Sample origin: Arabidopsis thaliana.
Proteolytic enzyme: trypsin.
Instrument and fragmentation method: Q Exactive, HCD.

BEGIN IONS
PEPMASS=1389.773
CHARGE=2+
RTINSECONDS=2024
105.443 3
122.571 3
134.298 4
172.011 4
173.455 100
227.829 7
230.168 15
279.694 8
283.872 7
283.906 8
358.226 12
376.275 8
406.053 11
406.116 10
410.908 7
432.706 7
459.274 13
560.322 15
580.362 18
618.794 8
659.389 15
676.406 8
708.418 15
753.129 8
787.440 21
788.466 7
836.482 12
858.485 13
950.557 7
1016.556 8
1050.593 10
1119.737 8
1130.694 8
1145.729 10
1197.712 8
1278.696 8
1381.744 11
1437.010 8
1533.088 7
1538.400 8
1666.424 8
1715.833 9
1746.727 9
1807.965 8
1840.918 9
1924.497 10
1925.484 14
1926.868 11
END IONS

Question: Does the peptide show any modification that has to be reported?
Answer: Yes. Mods: a TMT 6/10/11-plex tag on the N-terminus and a TMT 6/10/11-plex tag on K23.

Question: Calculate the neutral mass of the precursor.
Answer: Multiplying (m/z − 1.00728) by 2 gives a neutral mass of 2777.531 Da.

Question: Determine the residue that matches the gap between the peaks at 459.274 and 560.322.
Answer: Taking the difference yields 101.048, in agreement with threonine (T), residue mass 101.048.

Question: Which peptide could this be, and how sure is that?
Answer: (tmt)-QTTVQATGVASNLVETIQGAGFK(tmt)
Estimated probability: 99%

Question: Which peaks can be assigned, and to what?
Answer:
m/z 376.275: y1
m/z 580.362: y3
m/z 708.418: y5
m/z 836.482: y6
m/z 358.226: b1
m/z 459.274: b2
m/z 560.322: b3
m/z 659.389: b4
m/z 787.440: b5
m/z 858.485: b6
m/z 1016.556: b8
m/z 230.168: tag ion

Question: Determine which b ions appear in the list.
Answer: b1, b2, b3, b4, b5, b6 and b8.

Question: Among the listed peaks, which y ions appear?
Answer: y1, y3, y5 and y6.

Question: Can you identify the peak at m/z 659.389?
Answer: What appears at m/z 659.389 is b4, namely the first 4 residues (QTTV), charge 1+.